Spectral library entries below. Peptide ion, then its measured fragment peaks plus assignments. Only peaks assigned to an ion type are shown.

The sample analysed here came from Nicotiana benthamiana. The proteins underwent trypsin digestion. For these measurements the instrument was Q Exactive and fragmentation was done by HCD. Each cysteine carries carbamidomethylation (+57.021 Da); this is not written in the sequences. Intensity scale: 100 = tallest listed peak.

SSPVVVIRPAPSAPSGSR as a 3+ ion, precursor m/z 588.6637
158.092=3.4 (y1-NH3)
159.077=3.0 (SA internal)
169.134=30.2 (PV-CO internal)
175.071=4.9 (b2)
175.119=14.3 (y1)
185.091=2.7 (SP internal)
197.128=22.8 (PV internal)
213.159=3.4 (VI internal)
252.132=2.6 (y5++)
254.114=3.2 (b3-H2O)
296.197=6.5 (PVV internal)
371.193=4.0 (b4)
503.256=5.9 (y5)
530.643=14.9 (y16+++)
541.788=3.7 (y11++)
598.331=14.9 (y12++)
647.866=36.4 (y13++)
697.399=100.0 (y14++)
746.934=32.2 (y15++)
758.383=2.5 (y8)
795.462=29.5 (y16++)
926.471=11.5 (y10)
Estimated confidence: very strong, 99%

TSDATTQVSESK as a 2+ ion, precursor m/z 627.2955
161.092=84.5 (a2)
189.087=51.8 (b2)
234.145=52.2 (y2)
286.102=40.3 (b3-H2O)
304.114=41.9 (b3)
375.154=33.5 (b4)
450.220=61.5 (y4)
677.341=43.0 (y6)
778.397=79.6 (y7)
879.442=80.4 (y8)
950.487=52.6 (y9)
1065.506=100.0 (y10)
Estimated confidence: very strong, 99%

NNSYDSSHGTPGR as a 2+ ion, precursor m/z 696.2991
229.093=54.7 (b2)
298.115=23.5 (b3-H2O)
316.125=27.9 (b3)
329.193=65.5 (y3)
399.695=25.6 (y8++)
487.263=75.1 (y5)
624.318=31.1 (y6)
687.294=24.7 (precursor-H2O++)
687.793=52.2 (precursor-NH3++)
711.357=25.8 (y7)
798.386=37.4 (y8)
913.406=100.0 (y9)
1063.400=27.2 (b10)
1076.478=73.9 (y10)
1163.505=55.1 (y11)
Estimated confidence: very strong, 99%